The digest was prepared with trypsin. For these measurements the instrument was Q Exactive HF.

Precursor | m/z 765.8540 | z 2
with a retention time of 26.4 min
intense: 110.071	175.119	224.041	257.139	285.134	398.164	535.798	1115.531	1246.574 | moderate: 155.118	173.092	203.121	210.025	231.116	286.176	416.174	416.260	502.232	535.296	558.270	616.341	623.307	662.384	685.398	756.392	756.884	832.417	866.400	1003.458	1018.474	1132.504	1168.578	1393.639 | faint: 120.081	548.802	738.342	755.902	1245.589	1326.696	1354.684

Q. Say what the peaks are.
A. y1 175.12; y3 416.26; y5 616.34; y7 832.42; y9 1018.47; y10 1115.53; y10++ 558.27; y11 1246.57; y12 1393.64; b2 285.13; b3 416.17; b3-H2O 398.16; a2 257.14; Imm-H 110.07; Imm-F 120.08

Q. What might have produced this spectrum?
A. HFMPGESEAEIQR - very strong, 99%

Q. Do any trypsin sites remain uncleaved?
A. Zero.

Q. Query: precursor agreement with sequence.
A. The theoretical m/z is 765.8539, which gives an error of +0.1 ppm.